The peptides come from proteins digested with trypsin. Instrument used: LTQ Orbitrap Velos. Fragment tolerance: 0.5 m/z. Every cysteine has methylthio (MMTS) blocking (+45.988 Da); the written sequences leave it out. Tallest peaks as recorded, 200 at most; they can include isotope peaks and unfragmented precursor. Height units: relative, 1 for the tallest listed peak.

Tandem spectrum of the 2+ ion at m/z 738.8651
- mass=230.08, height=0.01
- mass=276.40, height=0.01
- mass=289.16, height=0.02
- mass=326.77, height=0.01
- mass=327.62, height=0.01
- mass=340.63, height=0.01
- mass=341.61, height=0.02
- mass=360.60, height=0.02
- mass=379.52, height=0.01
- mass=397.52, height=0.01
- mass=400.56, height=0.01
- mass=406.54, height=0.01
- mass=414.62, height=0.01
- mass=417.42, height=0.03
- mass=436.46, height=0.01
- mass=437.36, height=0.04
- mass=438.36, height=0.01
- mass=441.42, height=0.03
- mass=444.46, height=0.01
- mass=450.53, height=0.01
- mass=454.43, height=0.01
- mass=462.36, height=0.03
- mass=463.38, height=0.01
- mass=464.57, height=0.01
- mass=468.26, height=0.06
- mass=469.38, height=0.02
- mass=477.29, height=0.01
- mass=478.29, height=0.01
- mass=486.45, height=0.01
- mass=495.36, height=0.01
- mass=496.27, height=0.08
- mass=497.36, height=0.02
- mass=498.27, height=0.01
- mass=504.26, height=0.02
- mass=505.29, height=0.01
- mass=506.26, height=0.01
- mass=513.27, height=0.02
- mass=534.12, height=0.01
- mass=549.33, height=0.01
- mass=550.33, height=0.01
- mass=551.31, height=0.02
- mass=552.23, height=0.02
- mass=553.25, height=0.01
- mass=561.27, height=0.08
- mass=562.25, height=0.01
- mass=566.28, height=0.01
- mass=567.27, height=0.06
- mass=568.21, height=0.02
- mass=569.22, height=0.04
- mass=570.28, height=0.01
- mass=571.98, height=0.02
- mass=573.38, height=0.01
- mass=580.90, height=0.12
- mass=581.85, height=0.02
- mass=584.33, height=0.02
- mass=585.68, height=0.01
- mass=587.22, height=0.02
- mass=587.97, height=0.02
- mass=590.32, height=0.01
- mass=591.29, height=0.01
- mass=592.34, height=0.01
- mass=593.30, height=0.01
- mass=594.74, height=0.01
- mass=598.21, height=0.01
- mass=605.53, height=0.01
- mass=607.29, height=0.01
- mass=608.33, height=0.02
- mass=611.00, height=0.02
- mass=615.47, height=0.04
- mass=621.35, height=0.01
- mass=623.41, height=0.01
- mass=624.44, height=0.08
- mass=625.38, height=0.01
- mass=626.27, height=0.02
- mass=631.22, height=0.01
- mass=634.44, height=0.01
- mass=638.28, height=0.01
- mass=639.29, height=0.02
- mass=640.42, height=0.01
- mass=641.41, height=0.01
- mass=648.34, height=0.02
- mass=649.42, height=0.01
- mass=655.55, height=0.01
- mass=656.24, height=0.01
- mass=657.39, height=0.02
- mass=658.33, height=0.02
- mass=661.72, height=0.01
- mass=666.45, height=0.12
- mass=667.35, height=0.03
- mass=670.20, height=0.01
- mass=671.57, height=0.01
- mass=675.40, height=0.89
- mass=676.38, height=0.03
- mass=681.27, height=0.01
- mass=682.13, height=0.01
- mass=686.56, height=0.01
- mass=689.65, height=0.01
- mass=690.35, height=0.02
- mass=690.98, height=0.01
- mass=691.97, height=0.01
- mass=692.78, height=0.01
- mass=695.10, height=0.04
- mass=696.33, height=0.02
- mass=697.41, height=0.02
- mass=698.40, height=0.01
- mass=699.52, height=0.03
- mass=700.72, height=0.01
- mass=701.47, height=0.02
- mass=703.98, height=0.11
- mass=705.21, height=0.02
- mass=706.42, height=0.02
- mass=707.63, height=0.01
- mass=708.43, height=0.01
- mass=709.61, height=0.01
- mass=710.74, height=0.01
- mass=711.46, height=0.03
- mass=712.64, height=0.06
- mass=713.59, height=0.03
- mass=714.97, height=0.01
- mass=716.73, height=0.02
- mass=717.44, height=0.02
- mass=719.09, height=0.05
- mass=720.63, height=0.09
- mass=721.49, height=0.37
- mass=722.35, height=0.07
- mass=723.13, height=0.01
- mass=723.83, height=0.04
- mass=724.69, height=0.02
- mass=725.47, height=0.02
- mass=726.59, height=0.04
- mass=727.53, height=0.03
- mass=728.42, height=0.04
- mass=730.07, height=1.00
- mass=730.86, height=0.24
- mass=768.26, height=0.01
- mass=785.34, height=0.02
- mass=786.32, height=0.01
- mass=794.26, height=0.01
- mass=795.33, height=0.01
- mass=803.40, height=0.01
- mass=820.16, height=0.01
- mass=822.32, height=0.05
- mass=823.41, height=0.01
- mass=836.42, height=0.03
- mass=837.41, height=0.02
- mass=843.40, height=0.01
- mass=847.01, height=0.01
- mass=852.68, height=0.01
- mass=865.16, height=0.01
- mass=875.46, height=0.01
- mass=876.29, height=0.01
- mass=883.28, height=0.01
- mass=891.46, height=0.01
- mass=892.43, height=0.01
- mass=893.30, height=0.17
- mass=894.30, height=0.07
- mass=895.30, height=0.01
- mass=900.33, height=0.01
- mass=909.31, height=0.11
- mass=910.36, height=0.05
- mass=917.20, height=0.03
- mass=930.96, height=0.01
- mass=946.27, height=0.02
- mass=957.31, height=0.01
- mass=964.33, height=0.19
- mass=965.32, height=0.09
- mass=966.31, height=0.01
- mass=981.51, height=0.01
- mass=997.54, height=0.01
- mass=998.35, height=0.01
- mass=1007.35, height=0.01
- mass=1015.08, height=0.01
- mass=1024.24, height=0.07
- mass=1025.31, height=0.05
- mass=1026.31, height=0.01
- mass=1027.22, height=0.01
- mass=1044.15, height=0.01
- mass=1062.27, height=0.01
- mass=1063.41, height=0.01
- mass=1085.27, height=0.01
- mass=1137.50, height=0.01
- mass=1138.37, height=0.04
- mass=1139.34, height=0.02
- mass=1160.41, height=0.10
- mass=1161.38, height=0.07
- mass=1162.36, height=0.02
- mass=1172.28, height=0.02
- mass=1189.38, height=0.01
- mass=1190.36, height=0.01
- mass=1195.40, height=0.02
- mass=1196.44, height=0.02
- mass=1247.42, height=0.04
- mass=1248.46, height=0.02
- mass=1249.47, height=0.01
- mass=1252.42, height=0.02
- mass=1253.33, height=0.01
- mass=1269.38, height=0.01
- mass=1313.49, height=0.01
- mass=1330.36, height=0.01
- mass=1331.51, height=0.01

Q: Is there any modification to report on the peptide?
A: No reportable modification.

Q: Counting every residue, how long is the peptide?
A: Length: 15 residues.

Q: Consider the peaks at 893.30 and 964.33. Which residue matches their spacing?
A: A difference of 71.03 is observed; it matches alanine (A), residue mass 71.04.

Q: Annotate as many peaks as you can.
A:
462.36	y4
648.34	y6
836.42	y8
893.30	y9
964.33	y10
1160.41	y12
580.90	y12 2+
1247.42	y13
946.27	y10-H2O
496.27	b5-NH3
567.27	b6-NH3
289.16	a3
730.07	prec-H2O 2+
497.36	b5-NH3 M+1
568.21	b6-NH3 M+1
649.42	y6 M+1
837.41	y8 M+1
894.30	y9 M+1
965.32	y10 M+1
1161.38	y12 M+1
1248.46	y13 M+1

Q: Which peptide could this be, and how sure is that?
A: QTSPVAGTSGESVEK (99%)

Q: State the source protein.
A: Cell surface glycoprotein 1 (BEMITA_LOCUS10486, A0A9P0CBH7), residues 821 to 835.

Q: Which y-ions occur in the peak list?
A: y4, y6, y8, y9, y10, y12 and y13.

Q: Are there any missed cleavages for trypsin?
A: Zero.